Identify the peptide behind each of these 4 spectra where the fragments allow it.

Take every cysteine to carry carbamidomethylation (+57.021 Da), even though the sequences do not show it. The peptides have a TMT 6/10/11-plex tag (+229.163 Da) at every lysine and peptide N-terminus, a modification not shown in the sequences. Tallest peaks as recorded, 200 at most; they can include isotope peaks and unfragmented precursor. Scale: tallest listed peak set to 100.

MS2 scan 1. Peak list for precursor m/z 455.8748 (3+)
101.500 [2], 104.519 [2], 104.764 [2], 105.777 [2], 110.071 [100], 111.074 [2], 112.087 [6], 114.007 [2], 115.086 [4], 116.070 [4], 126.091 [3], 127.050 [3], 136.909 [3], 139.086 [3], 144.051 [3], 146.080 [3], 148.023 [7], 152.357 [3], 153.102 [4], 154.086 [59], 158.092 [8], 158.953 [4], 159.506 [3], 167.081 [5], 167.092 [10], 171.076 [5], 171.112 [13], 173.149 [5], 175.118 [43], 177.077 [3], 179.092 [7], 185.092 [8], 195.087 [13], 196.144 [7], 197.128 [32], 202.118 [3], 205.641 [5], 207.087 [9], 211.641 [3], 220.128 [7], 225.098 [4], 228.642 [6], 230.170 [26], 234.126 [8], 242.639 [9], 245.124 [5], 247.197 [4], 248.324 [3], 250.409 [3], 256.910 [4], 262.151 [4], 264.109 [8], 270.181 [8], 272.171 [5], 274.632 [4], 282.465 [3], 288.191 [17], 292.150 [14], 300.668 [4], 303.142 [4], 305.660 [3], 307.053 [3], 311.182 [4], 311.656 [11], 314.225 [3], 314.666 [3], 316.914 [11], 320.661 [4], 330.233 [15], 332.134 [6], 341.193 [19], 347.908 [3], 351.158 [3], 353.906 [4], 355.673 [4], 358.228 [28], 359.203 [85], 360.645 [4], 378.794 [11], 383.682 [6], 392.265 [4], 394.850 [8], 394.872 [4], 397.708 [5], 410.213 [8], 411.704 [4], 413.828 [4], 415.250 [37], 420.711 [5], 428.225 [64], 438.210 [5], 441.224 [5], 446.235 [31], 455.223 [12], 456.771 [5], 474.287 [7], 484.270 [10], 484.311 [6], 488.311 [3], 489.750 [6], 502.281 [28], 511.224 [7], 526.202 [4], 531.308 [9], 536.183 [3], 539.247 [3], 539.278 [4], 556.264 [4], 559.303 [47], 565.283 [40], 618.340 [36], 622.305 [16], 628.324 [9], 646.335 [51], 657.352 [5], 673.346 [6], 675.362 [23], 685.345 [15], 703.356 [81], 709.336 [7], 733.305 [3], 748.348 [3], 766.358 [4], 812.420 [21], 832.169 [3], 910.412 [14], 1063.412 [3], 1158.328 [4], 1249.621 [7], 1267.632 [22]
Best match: QGSGSGHS(ph)PSR (near certain)
Elemental formula: C48[13C]4H86N18[15N]O22P; Backbone bonds with an ion: 10 of 10; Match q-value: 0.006; Protein match: Hornerin (HRNR, Q86YZ3); Neutral mass: 1364.603 Da
Peak identities: H immonium at 110.071 | H immonium isotope at 111.074 | R-NH3 immonium at 112.087 | y1-NH3 at 158.092 | internal-PS-H2O at 167.081 | internal-GH-CO at 167.092 | y1 at 175.118 | internal-PS at 185.092 | internal-GH at 195.087 | whole tag at 230.170 | y2-NH3 at 245.124 | y2 at 262.151 | y6-H3PO4^2 at 311.656 | a1 at 330.233 | y5^2 at 332.134 | y3-H2O at 341.193 | b1 at 358.228 | y3 at 359.203 | y6^2 at 360.645 | y8-H3PO4^2 at 383.682 | b7-H2O^2 at 411.704 | b2 at 415.250 | b7^2 at 420.711 | y4-H3PO4 at 428.225 | a3 at 474.287 | b3-H2O at 484.270 | b3 at 502.281 | y4 at 526.202 | a4 at 531.308 | b4 at 559.303 | y5-H3PO4 at 565.283 | a5 at 618.340 | y6-H3PO4 at 622.305 | b5-H2O at 628.324 | b5 at 646.335 | a6 at 675.362 | b6-H2O at 685.345 | b6 at 703.356 | y7-H3PO4 at 709.336 | y8-H3PO4 at 766.358 | y10-H3PO4 at 910.412

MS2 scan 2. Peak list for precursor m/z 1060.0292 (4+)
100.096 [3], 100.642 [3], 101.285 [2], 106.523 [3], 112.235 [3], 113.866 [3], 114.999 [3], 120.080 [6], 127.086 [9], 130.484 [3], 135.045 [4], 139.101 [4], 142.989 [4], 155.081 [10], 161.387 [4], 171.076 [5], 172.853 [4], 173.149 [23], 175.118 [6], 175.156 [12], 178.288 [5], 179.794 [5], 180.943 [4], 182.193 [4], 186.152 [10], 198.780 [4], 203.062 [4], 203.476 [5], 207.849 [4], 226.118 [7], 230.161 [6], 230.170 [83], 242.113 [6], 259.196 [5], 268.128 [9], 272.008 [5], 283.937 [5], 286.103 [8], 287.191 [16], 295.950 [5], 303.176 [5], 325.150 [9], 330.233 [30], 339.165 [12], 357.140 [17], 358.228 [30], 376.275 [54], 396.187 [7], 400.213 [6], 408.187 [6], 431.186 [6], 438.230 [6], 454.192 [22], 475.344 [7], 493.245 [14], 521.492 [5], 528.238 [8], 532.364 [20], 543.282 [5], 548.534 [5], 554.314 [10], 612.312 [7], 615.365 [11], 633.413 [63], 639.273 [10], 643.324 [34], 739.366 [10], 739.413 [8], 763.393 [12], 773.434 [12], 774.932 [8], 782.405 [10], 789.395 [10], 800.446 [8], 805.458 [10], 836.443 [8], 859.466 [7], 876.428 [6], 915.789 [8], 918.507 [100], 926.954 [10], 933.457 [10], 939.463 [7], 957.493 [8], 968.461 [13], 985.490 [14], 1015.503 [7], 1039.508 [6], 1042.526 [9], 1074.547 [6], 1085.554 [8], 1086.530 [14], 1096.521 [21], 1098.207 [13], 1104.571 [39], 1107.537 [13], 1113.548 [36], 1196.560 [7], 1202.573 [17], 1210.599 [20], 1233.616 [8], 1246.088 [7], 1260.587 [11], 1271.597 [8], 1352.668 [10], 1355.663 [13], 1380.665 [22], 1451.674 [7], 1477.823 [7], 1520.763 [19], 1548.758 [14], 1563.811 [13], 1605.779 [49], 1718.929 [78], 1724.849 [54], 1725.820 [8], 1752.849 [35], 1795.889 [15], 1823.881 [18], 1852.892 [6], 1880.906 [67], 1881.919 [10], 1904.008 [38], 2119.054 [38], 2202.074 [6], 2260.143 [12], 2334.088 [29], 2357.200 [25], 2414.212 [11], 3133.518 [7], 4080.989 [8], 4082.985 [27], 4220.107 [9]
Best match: GAP(ox)GDRGEAGPP(ox)GPAGFAGP(ox)P(ox)GADGQP(ox)GAKGEP(ox)GDTGVK (likely)
Neutral mass: 4236.088 Da
Peak identities: F immonium at 120.080 | internal-GP-CO at 127.086 | internal-GP at 155.081 | internal-P(ox)G at 171.076 | internal-AGP at 226.118 | whole tag at 230.170 | internal-QP(ox) at 242.113 | a1 at 259.196 | internal-GPP(ox) at 268.128 | internal-P(ox)GD at 286.103 | b1 at 287.191 | internal-GPP(ox)G at 325.150 | a2 at 330.233 | internal-AGPP(ox) at 339.165 | internal-AP(ox)GD at 357.140 | b2 at 358.228 | y1 at 376.275 | internal-P(ox)GPAG at 396.187 | b6^2 at 400.213 | y2 at 475.344 | b8^2 at 493.245 | y3 at 532.364 | internal-AKGE at 615.365 | y4 at 633.413 | b5 at 643.324 | b14^2 at 739.366 | b6-NH3 at 782.405 | y6 at 805.458 | y7 at 918.507 | a8 at 957.493 | b8-NH3 at 968.461 | b8 at 985.490 | b9-NH3 at 1039.508 | a10 at 1085.554 | b10-NH3 at 1096.521 | y9 at 1104.571 | b10 at 1113.548 | b11 at 1210.599 | a13 at 1352.668 | b13 at 1380.665 | a15 at 1520.763 | b15 at 1548.758 | b16 at 1605.779 | a17 at 1724.849 | b17 at 1752.849 | a18 at 1795.889 | b18 at 1823.881 | b19 at 1880.906 | b19 isotope at 1881.919 | precursor^2 at 2119.054 | y20 at 2357.200 | y21 at 2414.212 | b30 at 3133.518

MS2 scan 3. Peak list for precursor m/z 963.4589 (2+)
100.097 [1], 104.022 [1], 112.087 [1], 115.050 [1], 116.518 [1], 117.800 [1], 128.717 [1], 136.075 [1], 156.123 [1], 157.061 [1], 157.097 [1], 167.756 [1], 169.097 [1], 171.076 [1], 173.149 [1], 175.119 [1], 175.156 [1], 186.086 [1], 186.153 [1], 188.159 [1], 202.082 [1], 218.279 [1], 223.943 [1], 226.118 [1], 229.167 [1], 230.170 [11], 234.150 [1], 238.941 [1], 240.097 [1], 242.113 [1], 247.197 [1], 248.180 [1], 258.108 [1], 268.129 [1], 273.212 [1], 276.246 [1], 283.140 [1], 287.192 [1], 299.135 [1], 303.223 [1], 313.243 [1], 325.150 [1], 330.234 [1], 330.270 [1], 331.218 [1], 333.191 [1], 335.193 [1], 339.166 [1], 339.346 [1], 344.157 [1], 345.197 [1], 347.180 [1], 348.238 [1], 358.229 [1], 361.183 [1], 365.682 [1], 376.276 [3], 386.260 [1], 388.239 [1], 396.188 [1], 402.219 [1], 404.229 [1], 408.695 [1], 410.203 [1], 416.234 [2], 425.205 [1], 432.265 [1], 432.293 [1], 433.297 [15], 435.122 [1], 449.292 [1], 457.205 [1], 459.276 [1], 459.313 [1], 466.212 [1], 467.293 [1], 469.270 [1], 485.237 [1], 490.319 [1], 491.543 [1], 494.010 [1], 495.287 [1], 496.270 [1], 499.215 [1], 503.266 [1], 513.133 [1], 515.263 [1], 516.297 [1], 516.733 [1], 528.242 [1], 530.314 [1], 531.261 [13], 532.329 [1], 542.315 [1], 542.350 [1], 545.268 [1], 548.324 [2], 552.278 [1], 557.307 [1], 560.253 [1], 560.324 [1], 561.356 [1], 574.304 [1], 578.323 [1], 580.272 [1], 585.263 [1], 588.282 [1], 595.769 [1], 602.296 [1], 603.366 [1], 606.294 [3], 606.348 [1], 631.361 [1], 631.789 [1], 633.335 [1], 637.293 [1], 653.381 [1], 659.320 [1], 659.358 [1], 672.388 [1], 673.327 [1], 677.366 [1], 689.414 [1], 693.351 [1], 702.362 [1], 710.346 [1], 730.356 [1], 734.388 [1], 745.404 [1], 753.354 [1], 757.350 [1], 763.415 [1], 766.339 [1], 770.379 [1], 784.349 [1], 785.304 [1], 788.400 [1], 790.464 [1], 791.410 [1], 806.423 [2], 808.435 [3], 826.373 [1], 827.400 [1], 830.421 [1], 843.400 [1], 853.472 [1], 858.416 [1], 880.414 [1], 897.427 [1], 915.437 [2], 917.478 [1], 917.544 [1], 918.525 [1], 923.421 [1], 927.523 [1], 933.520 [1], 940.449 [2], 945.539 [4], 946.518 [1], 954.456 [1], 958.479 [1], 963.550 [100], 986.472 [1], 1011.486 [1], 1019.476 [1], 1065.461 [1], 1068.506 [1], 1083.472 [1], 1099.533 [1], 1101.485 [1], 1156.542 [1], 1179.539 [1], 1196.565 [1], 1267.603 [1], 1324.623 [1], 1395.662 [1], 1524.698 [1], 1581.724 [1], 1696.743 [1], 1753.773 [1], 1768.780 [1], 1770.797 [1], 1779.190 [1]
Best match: DGEAGAQGAP(ox)GPAGP(ox)AGER (likely)
Neutral mass: 1924.903 Da
Peak identities: R-NH3 immonium at 112.087 | y1 at 175.119 | internal-GPA at 226.118 | whole tag at 230.170 | internal-GEA-H2O at 240.097 | internal-GAP(ox) at 242.113 | internal-GEA at 258.108 | internal-P(ox)GP at 268.129 | internal-GPAG at 283.140 | internal-GAP(ox)G at 299.135 | internal-AP(ox)GP at 339.166 | y3-NH3 at 344.157 | b1 at 345.197 | y3 at 361.183 | internal-P(ox)GPAG at 396.188 | b2 at 402.219 | internal-PAGP(ox)A at 410.203 | a3 at 503.266 | y5-NH3 at 528.242 | b3 at 531.261 | y5 at 545.268 | a4 at 574.304 | y6-NH3 at 585.263 | b4 at 602.296 | b5 at 659.320 | y7 at 673.327 | a6 at 702.362 | b6 at 730.356 | y8-NH3 at 753.354 | y8 at 770.379 | y9 at 827.400 | a7 at 830.421 | b7 at 858.416 | b8-H2O at 897.427 | b8 at 915.437 | y10-NH3 at 923.421 | y10 at 940.449 | precursor-H2O^2 at 954.456 | a9 at 958.479 | b9 at 986.472 | y11 at 1011.486 | y12 at 1068.506 | b11 at 1156.542 | y13-NH3 at 1179.539 | y13 at 1196.565 | y14 at 1267.603 | b13 at 1324.623 | y16 at 1395.662 | y17 at 1524.698 | y18 at 1581.724

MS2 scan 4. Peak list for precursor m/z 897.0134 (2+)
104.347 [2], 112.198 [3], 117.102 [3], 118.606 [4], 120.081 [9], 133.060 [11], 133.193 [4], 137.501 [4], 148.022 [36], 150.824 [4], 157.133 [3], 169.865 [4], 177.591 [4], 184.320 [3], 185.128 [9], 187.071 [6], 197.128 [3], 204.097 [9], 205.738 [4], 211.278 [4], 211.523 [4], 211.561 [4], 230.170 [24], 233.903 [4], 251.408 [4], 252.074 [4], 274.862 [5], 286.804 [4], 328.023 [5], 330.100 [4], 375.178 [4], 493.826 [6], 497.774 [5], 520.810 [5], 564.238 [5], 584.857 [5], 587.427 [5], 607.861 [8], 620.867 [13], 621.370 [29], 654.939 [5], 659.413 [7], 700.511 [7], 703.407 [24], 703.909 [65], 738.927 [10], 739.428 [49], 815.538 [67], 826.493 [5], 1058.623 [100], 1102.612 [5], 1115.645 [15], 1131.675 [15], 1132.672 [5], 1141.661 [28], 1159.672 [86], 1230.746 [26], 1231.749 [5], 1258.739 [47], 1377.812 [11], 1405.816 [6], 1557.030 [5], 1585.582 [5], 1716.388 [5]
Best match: KLDQDTVFALAN (near certain)
Elemental formula: C75[13C]8H135N17[15N]2O24; Backbone bonds with an ion: 10 of 11; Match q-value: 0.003; Neutral mass: 1792.012 Da; Cleavage: one end was not made by the enzyme
Peak identities: F immonium at 120.081 | y1 at 133.060 | internal-AL-CO at 157.133 | internal-AL at 185.128 | y2-NH3 at 187.071 | y2 at 204.097 | whole tag at 230.170 | b1 at 587.427 | b7-H2O^2 at 620.867 | b2 at 700.511 | b8^2 at 703.407 | b9^2 at 738.927 | b3 at 815.538 | b5 at 1058.623 | a6 at 1131.675 | a6 isotope at 1132.672 | b6-H2O at 1141.661 | b6 at 1159.672 | a7 at 1230.746 | a7 isotope at 1231.749 | b7 at 1258.739 | a8 at 1377.812 | b8 at 1405.816

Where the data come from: This sample is of Mus musculus origin. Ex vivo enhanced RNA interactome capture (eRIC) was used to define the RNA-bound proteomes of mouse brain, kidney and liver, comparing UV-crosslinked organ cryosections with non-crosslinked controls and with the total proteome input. enzyme=trypsin. The peptides were measured on Orbitrap Fusion Lumos.